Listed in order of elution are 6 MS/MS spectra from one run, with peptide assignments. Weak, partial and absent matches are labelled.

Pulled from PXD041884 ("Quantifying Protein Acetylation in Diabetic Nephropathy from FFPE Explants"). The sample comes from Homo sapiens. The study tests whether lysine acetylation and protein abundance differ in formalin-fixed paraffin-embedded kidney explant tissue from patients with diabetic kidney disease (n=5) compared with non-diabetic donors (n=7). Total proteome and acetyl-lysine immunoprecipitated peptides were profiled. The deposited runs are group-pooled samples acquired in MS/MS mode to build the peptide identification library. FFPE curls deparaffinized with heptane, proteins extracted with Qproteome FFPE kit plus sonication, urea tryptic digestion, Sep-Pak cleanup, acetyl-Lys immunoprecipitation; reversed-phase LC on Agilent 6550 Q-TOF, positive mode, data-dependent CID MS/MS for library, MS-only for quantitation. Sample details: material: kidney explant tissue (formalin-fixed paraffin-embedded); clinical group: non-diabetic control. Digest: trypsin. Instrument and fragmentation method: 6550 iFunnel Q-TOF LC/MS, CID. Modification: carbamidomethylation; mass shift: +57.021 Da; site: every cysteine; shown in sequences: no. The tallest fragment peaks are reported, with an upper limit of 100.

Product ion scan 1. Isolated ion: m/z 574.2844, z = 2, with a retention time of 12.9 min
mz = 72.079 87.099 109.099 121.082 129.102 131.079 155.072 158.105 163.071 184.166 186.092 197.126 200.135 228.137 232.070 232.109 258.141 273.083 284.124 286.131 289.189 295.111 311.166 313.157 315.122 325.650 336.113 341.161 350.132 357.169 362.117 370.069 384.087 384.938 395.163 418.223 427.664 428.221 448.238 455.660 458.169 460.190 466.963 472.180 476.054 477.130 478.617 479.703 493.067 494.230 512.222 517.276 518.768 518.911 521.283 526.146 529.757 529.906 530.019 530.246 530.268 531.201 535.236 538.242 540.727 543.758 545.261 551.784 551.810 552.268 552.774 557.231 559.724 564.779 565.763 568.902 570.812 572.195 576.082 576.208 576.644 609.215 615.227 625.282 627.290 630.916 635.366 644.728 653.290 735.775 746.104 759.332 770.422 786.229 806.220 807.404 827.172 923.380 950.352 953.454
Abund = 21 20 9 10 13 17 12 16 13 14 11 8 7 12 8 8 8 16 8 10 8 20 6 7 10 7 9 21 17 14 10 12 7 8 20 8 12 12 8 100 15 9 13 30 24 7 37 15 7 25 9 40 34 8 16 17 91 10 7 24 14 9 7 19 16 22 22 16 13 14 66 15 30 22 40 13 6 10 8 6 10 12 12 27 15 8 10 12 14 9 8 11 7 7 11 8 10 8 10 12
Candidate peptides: no peptide assigned
Precursor neutral mass: 1146.554 Da

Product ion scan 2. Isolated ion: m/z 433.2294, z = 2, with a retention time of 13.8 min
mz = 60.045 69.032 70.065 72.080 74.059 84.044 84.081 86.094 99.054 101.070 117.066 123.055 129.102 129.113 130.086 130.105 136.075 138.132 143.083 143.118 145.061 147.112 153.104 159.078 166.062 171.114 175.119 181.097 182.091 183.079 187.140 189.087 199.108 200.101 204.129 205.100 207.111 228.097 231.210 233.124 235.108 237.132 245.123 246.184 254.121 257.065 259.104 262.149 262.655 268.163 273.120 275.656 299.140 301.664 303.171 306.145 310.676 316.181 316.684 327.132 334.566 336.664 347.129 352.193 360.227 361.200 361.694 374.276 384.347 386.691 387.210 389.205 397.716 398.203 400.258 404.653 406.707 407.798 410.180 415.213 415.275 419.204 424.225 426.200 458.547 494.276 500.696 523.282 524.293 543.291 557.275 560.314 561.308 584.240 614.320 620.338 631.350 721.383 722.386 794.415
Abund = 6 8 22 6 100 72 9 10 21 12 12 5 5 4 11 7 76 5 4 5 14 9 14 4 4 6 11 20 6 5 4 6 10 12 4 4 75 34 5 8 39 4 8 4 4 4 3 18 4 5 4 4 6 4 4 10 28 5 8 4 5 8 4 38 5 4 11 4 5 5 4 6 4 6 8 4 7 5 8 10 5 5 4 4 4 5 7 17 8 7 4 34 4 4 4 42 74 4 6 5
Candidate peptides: {"AYAQGISR": "35%", "another sequence or form": "65%"}
Precursor neutral mass: 864.444 Da
Annotated peaks: 175.119 (y1) | 262.149 (y2) | 560.314 (y5) | 631.350 (y6) | 316.181 (y6++) | 794.415 (y7) | 397.716 (y7++) | 235.108 (b2) | 306.145 (b3) | 245.123 (y2-NH3) | 543.291 (y5-NH3) | 614.320 (y6-NH3) | 207.111 (a2) | 424.225 (parent-H2O++) | 60.045 (immonium S) | 84.044 (immonium Q-NH3) | 86.094 (immonium L/I) | 101.070 (immonium Q) | 129.113 (immonium R) | 136.075 (immonium Y)

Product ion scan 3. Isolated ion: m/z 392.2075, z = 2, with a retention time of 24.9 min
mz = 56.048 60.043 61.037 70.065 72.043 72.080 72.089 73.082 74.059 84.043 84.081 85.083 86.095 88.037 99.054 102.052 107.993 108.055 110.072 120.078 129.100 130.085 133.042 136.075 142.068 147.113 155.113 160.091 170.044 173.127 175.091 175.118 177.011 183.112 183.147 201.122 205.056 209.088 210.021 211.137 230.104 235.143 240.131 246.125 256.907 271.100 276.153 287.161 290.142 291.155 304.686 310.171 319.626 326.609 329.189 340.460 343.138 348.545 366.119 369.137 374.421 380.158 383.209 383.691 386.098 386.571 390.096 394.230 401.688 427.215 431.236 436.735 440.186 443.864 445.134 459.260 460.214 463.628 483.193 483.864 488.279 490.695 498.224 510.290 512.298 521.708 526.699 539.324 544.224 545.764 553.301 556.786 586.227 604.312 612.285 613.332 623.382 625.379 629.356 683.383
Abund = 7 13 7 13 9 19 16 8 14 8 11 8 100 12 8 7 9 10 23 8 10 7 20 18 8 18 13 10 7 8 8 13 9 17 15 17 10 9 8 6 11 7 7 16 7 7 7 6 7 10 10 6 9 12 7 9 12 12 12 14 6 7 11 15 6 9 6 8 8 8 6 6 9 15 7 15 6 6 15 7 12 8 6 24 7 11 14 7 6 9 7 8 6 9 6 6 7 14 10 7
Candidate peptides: unassigned
Precursor neutral mass: 782.400 Da

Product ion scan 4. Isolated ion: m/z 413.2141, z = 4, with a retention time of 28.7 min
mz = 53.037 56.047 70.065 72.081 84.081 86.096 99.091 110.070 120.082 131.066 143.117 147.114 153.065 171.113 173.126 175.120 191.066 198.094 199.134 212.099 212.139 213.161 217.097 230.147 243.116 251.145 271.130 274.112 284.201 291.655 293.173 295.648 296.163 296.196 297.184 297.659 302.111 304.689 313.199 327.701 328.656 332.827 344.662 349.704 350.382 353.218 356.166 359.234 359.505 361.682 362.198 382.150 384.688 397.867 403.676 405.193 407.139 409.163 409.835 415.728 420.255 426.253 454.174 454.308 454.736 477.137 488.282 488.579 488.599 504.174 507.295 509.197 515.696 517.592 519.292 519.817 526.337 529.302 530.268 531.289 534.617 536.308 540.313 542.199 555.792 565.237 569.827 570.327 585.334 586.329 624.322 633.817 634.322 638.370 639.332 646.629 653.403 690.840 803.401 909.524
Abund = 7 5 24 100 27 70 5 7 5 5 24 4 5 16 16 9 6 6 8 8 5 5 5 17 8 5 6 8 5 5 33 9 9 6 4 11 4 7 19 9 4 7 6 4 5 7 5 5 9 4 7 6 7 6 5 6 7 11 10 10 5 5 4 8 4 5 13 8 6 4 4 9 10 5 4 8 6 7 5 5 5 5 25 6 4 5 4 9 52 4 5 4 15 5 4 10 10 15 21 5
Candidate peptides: no peptide assigned
Precursor neutral mass: 1648.827 Da

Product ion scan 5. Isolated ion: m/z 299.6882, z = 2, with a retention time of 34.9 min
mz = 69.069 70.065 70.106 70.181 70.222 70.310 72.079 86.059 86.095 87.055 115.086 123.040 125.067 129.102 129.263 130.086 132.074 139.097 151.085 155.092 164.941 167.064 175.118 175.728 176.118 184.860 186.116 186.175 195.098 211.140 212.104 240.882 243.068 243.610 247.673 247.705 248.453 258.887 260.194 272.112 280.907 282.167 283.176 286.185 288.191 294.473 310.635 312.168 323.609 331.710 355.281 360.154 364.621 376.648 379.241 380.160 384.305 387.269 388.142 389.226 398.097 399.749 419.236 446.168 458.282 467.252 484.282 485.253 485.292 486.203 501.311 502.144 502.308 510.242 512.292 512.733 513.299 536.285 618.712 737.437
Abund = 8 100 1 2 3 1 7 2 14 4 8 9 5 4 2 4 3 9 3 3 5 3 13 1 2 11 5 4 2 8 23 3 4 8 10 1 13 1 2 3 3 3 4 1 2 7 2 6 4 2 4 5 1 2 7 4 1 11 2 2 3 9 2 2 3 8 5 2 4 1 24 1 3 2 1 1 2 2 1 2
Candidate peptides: no peptide assigned
Precursor neutral mass: 597.362 Da

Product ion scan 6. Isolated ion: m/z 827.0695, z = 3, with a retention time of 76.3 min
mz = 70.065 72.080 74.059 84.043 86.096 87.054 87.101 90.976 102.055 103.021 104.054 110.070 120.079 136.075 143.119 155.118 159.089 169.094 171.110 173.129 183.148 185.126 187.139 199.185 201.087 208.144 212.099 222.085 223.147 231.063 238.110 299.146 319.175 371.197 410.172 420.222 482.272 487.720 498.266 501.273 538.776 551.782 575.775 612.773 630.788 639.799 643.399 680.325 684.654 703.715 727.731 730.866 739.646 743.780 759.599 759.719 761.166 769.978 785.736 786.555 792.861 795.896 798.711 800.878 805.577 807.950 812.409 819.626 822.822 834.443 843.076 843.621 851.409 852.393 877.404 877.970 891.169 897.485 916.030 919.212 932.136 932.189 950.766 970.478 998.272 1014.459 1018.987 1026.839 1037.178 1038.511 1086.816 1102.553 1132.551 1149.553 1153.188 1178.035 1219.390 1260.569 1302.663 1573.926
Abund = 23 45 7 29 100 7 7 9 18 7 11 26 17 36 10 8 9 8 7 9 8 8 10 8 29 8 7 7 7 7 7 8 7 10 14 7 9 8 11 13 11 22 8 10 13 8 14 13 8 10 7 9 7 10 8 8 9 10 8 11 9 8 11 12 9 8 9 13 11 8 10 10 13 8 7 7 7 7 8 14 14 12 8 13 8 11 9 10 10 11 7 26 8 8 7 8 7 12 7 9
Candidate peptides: no peptide assigned
Precursor neutral mass: 2478.187 Da